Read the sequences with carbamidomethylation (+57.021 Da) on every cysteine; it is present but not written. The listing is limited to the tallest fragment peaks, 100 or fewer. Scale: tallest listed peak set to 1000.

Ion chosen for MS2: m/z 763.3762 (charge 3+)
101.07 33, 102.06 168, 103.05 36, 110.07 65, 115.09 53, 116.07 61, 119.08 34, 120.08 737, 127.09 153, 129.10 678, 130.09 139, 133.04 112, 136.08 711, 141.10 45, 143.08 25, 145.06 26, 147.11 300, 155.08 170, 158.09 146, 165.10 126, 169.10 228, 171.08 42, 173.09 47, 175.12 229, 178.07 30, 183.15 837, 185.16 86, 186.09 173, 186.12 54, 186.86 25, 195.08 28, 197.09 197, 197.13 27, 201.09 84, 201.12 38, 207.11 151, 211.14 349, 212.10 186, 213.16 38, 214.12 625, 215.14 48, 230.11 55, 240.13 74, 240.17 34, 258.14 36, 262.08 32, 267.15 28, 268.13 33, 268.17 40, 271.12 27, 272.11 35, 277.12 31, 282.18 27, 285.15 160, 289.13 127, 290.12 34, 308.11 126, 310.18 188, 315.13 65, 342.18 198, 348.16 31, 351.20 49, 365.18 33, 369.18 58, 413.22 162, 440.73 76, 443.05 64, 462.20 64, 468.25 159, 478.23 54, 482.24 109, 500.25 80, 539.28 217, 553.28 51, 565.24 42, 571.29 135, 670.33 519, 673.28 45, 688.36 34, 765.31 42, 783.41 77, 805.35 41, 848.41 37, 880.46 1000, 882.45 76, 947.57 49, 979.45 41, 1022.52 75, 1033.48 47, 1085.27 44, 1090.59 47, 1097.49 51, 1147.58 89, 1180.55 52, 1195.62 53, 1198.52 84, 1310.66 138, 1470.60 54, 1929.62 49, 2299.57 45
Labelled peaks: y1 +K = 147.11, y2 +Y = 310.18, y4 +SA = 468.25, y5 +A = 539.28, y6 +M = 670.33, y7 +I = 783.41, y8 +P = 880.46, y8^2+ = 440.73, y10 +PL = 1090.59, b2 +VN = 214.12, b3 +A = 285.15, b10 = 1198.52, y1-H2O = 129.10, y1-NH3 = 130.09, b2-NH3 = 197.09, b3-H2O = 267.15, b3-NH3 = 268.13, a2 = 186.12, int. GP-CO = 127.09, int. GP = 155.08, int. NA-CO = 158.09, int. AE-CO = 173.09, int. PL-CO = 183.15, int. NA = 186.09, int. AE = 201.09, int. PL = 211.14, int. ASA-H2O = 212.10, int. ASA = 230.11, int. KE-H2O = 240.13, int. KE = 258.14, int. GPL = 268.17, int. MAS-H2O = 272.11, int. EF = 277.12, int. CK = 289.13, int. MAS = 290.12, int. FC = 308.11, int. NAE = 315.13, int. PIM = 342.18, int. AEF = 348.16, int. PIMA = 413.22, int. NAEF = 462.20, int. KEYG = 478.23, int. PIMAS = 500.25, int. EFCK = 565.24, int. PIMASA = 571.29, imm(E) = 102.06, imm(F) = 120.08, imm(C(cam)) = 133.04, imm(Y) = 136.08
Proposed sequence: VNAEFCKEYGPLPIMASAYK, high
Modifications: only the fixed ones
Molecular formula: C104H158N24O30S2
Calculated mass: 2287.1017 Da
Backbone bonds with an ion: 10 of 19
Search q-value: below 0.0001
Protein: Sugar ABC transporter substrate-binding protein (FUT82_05780, A0AAE6M7A2)
Precursor neutral mass: 2287.107 Da
Order not fixed by the main ion series: V1-N2, E4-G10, P11-L12, S17-A18

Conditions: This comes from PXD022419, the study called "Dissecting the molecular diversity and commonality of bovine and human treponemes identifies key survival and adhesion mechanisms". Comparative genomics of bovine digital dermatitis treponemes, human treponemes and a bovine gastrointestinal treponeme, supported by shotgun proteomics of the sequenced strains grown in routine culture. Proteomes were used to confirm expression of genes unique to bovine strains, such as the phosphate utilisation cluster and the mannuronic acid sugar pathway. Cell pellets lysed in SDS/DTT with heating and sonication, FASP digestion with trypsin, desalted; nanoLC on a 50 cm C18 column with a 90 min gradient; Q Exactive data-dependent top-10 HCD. Sample details: material: cell pellet. Protein cleavage by trypsin. MS/MS acquired on Q Exactive.